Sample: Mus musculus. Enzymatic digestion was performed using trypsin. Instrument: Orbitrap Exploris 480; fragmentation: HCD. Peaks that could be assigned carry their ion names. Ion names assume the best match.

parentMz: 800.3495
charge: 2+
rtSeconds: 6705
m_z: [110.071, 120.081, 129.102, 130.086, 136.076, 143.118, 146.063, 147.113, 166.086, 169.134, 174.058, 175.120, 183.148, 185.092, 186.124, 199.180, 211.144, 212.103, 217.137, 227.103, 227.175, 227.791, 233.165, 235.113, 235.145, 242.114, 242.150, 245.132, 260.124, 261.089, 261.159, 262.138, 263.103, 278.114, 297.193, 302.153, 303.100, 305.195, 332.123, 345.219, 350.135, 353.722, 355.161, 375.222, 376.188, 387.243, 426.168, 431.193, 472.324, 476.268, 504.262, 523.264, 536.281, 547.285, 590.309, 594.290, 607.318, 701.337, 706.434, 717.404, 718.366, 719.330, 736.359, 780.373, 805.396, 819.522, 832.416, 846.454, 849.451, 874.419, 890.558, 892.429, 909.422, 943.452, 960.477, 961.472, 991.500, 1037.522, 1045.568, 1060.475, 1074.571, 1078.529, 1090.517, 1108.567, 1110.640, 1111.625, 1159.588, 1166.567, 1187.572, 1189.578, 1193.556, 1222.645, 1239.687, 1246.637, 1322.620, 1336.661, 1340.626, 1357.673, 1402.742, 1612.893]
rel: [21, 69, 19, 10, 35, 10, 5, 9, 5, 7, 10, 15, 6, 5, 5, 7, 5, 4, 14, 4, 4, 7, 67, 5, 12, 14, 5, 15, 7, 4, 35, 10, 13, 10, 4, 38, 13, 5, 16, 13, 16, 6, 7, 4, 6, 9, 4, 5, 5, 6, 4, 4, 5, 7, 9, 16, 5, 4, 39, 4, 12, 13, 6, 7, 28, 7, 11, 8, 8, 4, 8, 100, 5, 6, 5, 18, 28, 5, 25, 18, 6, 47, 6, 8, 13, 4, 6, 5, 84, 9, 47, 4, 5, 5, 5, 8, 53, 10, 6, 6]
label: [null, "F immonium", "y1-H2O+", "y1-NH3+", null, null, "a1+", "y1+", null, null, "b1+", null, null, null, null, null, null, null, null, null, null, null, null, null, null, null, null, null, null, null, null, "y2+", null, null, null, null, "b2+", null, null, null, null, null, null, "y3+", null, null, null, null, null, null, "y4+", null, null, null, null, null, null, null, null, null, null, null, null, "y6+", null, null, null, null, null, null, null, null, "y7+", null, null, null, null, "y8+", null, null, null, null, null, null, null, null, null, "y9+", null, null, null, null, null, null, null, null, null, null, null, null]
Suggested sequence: (+42.01)-MEMEKEFEEIDK
How sure: 90%
Modified residues: acetylation on the N-terminus | Calculated monoisotopic mass: 1598.6844 Da | Bonds covered: 10 of 11 | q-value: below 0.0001 | Species: Mus musculus | Precursor neutral mass: 1598.684 Da | Stretches of unproven order: F7-E8
Another precursor seems to contribute: TTGIVM(+15.99)DSGDGVTHTVPIYEGYALPHAILR/4 at m/z 800.66, with 175.120 = y1+, 260.124 = b3+, 472.324 = y4+, 706.434 = y6+, 819.522 = y7+, 890.558 = y8+, 1110.640 = y10+, 1239.687 = y11+, 1402.742 = y12+